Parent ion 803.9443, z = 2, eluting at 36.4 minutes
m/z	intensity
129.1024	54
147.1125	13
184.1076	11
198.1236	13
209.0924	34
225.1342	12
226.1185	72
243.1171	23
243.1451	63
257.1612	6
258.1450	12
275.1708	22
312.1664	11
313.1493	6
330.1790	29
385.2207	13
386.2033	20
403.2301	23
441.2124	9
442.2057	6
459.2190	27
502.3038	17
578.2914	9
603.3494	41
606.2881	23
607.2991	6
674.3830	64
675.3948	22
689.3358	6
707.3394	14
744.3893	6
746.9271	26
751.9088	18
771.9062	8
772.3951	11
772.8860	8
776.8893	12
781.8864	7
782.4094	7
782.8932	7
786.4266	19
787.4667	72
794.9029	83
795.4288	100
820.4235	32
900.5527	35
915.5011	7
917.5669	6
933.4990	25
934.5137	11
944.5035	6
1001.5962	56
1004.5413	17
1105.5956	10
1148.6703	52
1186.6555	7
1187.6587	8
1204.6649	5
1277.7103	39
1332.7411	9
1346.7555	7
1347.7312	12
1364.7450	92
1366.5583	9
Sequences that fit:
1) NKSEFTILATVQQK, high, 99%
Formula: C71H119N19O23; Error: +0.9 ppm; Observed mass: 1605.874 Da; Residues whose order the peaks leave open: none
Annotated peaks: 129.1024 y1-H2O, 147.1125 y1, 225.1342 b2-H2O, 226.1185 b2-NH3, 243.1451 b2, 257.1612 y2-H2O, 258.1450 y2-NH3, 275.1708 y2, 312.1664 b3-H2O, 313.1493 b3-NH3, 330.1790 b3, 385.2207 y3-H2O, 386.2033 y3-NH3, 403.2301 y3, 441.2124 b4-H2O, 459.2190 b4, 502.3038 y4, 578.2914 a5, 603.3494 y5, 606.2881 b5, 674.3830 y6, 689.3358 b6-H2O, 707.3394 b6, 746.9271 y13^2+, 787.4667 y7, 795.4288 p-NH3^2+, 820.4235 b7, 900.5527 y8, 915.5011 b8-H2O, 933.4990 b8, 1001.5962 y9, 1004.5413 b9, 1105.5956 b10, 1148.6703 y10, 1186.6555 b11-H2O, 1187.6587 b11-H2O iso1, 1204.6649 b11, 1277.7103 y11, 1332.7411 b12, 1346.7555 y12-H2O, 1347.7312 y12-NH3, 1364.7450 y12

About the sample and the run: How were the ions fragmented? By HCD. Sample: chemically synthesised peptides.